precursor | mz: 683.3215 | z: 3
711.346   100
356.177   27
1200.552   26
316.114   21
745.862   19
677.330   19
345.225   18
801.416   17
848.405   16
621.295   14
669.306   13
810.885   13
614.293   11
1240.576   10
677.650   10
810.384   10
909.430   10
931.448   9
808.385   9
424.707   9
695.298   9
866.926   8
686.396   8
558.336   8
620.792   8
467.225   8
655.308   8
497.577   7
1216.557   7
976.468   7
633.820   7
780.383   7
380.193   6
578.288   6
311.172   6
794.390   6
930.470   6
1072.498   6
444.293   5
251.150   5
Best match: GEELEHLTYQHPFYER
Certainty: 99%
Modifications: none; Elemental formula: C93H130N24O29; Theoretical neutral mass: 2046.9436 Da; Error: -0.4 ppm; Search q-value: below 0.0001; Protein match: Isoleucine--tRNA ligase (ileS, A0AAE6FV03); Position in protein: 326-341; Measured neutral mass: 2046.943 Da
Fragment annotation: y3+ at 467.225 | y4+ at 614.293 | y5+ at 711.346 | y5++ at 356.177 | y6+ at 848.405 | y6++ at 424.707 | y7+ at 976.468 | y9+ at 1240.576 | y9++ at 620.792 | y10++ at 677.330 | y11++ at 745.862 | y12++ at 810.384 | y13++ at 866.926 | y13+++ at 578.288 | y14++ at 931.448 | b3+ at 316.114 | b6+ at 695.298 | b7+ at 808.385 | b8+ at 909.430 | b9+ at 1072.498 | b10+ at 1200.552 | b11++ at 669.306 | a7+ at 780.383 | parent-NH3+++ at 677.650 | internal-HL at 251.150 | internal-LEH at 380.193 | y12++ isotope at 810.885

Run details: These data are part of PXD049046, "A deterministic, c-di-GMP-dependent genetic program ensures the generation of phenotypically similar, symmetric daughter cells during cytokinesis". Organism: Myxococcus xanthus. The sample: material: cells; treatment: biotin 100 µM and cephalexin 35 µg/ml; time: 4 h; medium: 1% CTT liquid medium; extract: streptavidin enrichment of biotinylated proteins, on-bead tryptic digest. enzyme=trypsin. The instrument in this experiment was Orbitrap Exploris 480; ions were fragmented by HCD.